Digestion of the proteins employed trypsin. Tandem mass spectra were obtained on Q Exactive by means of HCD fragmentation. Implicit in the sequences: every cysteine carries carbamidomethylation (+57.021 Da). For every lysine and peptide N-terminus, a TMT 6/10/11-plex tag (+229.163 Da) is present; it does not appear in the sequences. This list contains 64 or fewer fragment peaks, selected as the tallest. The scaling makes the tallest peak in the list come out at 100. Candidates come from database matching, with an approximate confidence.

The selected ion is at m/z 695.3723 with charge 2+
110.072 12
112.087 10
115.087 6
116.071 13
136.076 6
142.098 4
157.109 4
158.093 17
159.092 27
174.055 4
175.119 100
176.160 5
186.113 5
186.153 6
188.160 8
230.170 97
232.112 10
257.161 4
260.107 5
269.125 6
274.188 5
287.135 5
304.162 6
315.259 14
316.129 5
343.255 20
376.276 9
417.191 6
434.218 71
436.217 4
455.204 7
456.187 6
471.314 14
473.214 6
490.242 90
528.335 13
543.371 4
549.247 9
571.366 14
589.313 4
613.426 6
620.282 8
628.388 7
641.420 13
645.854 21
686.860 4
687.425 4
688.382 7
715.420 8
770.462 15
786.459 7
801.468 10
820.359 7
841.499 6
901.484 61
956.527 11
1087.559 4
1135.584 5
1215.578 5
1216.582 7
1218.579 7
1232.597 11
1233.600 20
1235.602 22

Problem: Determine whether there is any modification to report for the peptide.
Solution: Yes; deamidation on N7.

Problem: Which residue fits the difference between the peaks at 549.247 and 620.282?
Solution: The difference is 71.035, which corresponds to alanine (A), residue mass 71.037.

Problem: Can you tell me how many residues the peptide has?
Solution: Length: 10 residues.

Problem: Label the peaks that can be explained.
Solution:
175.12  y(1) +R
274.19  y(2) +V
434.22  y(3) +C
549.25  y(4) +N[Deamidated]
620.28  y(5) +A
343.26  b(1) +L
471.31  b(2) +Q
528.34  b(3) +G
641.42  b(4) +L
770.46  b(5) +E
841.50  b(6) +A
956.53  b(7) +N[Deamidated]
157.11  y(1)-H2O
158.09  y(1)-NH3
257.16  y(2)-NH3
417.19  y(3)-NH3
315.26  a(1)
613.43  a(4)
686.86  p-NH3^2+
112.09  imm(R-NH3)
230.17  tag ion

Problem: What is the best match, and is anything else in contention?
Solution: LQGLEAN[Deamidated]CVR (0.99)

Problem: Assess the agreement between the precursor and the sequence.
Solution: Calc. m/z 695.3715, error +1.1 ppm.

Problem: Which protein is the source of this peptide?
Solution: Pre-B-cell leukemia transcription factor-interacting protein 1 (Pbxip1, Q3TVI8), residues 338 to 347.